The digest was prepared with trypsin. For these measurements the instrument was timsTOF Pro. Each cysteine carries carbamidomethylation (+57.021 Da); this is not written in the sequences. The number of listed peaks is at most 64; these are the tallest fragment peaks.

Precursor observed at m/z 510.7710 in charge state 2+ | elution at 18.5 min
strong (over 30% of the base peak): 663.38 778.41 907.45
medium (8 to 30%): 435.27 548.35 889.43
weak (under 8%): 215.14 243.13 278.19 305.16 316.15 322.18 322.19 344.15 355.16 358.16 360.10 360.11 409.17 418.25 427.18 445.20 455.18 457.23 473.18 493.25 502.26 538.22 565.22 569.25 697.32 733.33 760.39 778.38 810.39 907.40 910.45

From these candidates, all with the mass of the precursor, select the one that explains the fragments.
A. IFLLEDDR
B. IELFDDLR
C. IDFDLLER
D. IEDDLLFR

IEDDLLFR, option D.

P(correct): 0.99
Fragment ions:
322.19  y2
435.27  y3
548.35  y4
663.38  y5
778.41  y6
907.45  y7
243.13  b2
358.16  b3
473.18  b4
305.16  y2-17
418.25  y3-17
760.39  y6-18
889.43  y7-18
455.18  b4-18
215.14  a2
502.26  precursor-17^2
344.15  int DDL
457.23  int DDLL